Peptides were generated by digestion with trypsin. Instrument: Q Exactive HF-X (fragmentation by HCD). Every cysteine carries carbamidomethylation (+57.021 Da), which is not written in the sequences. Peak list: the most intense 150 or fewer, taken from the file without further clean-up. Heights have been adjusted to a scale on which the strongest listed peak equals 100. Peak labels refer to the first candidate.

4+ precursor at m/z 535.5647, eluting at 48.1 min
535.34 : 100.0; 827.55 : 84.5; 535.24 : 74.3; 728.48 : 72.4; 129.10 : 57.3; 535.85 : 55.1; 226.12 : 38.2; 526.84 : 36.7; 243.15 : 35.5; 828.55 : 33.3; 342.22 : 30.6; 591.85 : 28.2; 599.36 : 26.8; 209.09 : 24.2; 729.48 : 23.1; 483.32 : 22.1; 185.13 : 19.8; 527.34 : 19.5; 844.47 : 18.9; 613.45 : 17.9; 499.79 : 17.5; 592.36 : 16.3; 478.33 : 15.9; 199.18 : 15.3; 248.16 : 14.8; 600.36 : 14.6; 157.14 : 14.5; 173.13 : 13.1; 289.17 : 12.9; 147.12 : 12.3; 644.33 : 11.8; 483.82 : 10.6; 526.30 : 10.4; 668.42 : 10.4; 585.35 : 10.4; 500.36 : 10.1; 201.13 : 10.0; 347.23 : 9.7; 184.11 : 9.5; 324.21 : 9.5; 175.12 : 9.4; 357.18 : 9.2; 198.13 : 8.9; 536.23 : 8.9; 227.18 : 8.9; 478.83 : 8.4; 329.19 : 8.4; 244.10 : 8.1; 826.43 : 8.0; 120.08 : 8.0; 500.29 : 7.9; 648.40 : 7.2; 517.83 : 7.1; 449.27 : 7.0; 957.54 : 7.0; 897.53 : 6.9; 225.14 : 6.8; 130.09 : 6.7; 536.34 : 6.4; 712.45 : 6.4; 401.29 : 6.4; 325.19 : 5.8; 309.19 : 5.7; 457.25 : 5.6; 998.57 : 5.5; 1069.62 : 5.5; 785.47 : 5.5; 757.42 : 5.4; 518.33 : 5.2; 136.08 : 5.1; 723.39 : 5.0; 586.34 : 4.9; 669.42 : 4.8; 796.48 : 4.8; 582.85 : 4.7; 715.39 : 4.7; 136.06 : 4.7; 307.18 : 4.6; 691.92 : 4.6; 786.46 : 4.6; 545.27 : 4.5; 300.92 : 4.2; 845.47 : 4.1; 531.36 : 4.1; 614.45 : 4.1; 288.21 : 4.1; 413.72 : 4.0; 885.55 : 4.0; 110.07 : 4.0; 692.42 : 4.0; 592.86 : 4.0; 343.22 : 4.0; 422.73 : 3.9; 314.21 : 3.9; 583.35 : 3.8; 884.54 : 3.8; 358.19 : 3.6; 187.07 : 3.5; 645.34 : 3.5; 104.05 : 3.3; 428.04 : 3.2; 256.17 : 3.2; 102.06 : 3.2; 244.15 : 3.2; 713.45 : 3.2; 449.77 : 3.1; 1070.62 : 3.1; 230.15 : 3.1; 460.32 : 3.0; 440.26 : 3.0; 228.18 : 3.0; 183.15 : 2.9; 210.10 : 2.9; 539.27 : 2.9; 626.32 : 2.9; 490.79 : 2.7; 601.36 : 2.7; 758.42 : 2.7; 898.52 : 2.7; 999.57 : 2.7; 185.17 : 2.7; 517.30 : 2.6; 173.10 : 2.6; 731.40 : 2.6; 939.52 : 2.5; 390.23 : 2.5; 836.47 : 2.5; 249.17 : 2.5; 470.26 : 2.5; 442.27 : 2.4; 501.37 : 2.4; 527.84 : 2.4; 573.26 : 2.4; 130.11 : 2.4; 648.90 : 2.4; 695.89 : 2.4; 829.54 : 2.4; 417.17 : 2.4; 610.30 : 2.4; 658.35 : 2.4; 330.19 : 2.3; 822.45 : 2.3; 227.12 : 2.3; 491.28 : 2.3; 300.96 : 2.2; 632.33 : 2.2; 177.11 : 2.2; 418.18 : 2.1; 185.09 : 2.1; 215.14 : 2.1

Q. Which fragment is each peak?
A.
ion	m/z
imm E	102.06
imm H	110.07
y1-H2O	129.10
y1-NH3	130.09
y1-H2O+i	130.11
y1	147.12
b2	228.18
y2-H2O	230.15
y2	248.16
y2+i	249.17
internal LSL	314.21
y3	347.23
y7-NH3^2	390.23
b8-H2O^2	413.72
internal ETGE	417.17
b8^2	422.73
y8-H2O^2	440.26
y8^2	449.27
y8^2+i	449.77
y4	460.32
b9-H2O^2	470.26
y9-H2O^2	490.79
y9-NH3^2	491.28
y9^2	499.79
y9^2+i	500.29
y10-H2O^2	526.30
y5	531.36
y11-H2O^2	582.85
y11-H2O^2+i	583.35
y11^2	591.85
y11^2+i	592.36
y11^2+2i	592.86
b6-H2O	626.32
b6	644.33
b6+i	645.34
y12^2	648.40
y12^2+i	648.90
y6	668.42
y6+i	669.42
y13^2	691.92
y13^2+i	692.42
b7	757.42
b7+i	758.42
y7	796.48
y8	897.53
b9-H2O	939.52
b9	957.54
y9	998.57
y9+i	999.57
y10	1069.62
y10+i	1070.62

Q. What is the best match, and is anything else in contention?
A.
- VKETGELSLLATTQHAIVTK - 99%

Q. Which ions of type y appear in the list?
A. y1, y2, y3, y4, y5, y6, y7, y8, y9, y10, y11, y12 and y13.

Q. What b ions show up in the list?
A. b2, b6, b7, b8 and b9.